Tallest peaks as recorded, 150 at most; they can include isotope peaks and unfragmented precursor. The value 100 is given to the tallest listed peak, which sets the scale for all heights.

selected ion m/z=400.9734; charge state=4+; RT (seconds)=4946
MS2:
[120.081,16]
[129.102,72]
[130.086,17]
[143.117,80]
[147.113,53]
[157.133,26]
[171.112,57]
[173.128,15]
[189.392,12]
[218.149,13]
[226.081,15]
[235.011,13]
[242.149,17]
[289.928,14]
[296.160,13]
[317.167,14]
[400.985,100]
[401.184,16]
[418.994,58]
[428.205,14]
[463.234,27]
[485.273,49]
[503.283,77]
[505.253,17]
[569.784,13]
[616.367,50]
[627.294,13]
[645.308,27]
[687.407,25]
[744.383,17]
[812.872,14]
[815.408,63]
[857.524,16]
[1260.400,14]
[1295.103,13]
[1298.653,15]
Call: KGMEQAVAVAIENLK (firm)
PTMs: none; Calculated mass: 1599.8654 Da; Precursor error: -0.6 ppm; Share of listed intensity explained: 61%; Cleavages seen: 8 of 14; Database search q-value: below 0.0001; Neutral mass: 1599.864 Da
Annotation: 129.102 [y1-H2O] | 130.086 [y1-NH3] | 143.117 [internal-AV-CO] | 147.113 [y1] | 171.112 [internal-AV] | 242.149 [internal-AVA] | 317.167 [b3] | 428.205 [b4-H2O] | 485.273 [y4-H2O] | 503.283 [y4] | 616.367 [y5] | 627.294 [b6-H2O] | 645.308 [b6] | 687.407 [y6] | 744.383 [b7] | 815.408 [b8] | 857.524 [y8]

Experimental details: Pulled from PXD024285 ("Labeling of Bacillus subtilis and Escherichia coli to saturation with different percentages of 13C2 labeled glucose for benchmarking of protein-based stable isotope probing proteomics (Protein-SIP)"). Species listed for the study: Escherichia coli and Bacillus subtilis subsp. subtilis 6051-HGW. Digest: trypsin. Instrument: Q Exactive Plus (fragmentation by HCD).